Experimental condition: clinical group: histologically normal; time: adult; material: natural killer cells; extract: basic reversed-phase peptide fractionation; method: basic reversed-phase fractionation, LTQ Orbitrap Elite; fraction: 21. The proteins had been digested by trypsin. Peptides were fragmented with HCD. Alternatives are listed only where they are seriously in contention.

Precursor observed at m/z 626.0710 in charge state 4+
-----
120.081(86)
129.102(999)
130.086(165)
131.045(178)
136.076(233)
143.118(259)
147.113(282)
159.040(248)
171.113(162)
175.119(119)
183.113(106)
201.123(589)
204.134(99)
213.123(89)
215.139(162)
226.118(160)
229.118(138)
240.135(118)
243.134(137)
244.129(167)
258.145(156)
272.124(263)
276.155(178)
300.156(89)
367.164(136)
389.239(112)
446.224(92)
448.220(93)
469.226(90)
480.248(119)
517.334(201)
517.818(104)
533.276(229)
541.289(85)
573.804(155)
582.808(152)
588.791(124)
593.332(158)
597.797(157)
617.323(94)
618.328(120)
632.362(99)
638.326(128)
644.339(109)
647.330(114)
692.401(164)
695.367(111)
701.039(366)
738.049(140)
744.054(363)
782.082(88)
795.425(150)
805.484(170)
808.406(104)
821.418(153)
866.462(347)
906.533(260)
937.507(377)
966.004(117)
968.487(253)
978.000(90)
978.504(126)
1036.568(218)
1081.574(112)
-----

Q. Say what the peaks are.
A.
147.113: y1 +K
276.155: y2 +E
389.239: y3 +L
517.334: y4 +K
632.362: y5 +D
795.425: y6 +Y
866.462: y7 +A
937.507: y8 +A
1036.568: y9 +V
966.004: y16(2+)
644.339: y16(3+)
701.039: y18(3+) +GL
744.054: y19(3+) +E
159.040: b1 +[Carbamyl]-D
272.124: b2 +L
129.102: y1-H2O
130.086: y1-NH3
258.145: y2-H2O
131.045: a1
244.129: a2
300.156: int(LEG)
136.076: imm(Y)

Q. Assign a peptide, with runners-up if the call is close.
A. [Carbamyl]-DLEGLSQRHEEKVAAYDKLEK 0.99

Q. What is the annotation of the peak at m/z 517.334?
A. Assignment for m/z 517.334: y4, i.e. the last 4 residues (KLEK), charge 1+.